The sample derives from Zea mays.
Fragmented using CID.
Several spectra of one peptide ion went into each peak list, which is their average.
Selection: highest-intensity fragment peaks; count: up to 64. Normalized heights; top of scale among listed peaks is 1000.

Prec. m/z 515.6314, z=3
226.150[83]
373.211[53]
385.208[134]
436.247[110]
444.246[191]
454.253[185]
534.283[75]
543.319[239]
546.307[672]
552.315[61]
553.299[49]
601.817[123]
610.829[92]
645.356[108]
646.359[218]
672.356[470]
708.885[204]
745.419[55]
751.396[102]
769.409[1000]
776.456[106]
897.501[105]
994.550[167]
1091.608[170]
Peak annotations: 373.211 = y3 +TPR | 444.246 = y4 +A | 543.319 = y5 +V | 672.356 = y6 +E | 769.409 = y7 +P | 385.208 = y7^2+ | 897.501 = y8 +K | 994.550 = y9 +P | 1091.608 = y10 +P | 546.307 = y10^2+ | 610.829 = y11^2+ +E | 708.885 = y13^2+ +PV | 226.150 = b2 +KP | 454.253 = b4 +VE | 776.456 = b7 +PPK | 751.396 = y7-18 | 601.817 = y11-18^2+ | 436.247 = b4-18 | 534.283 = b5-17
Plausible peptides:
1. KPVEPPKPEVATPR, very high, 99%
Modifications: none | Monoisotopic mass: 1543.8722 Da | Matched intensity: 90% | Cleavages seen: 11 of 13 | Order taken from the database: T12-R14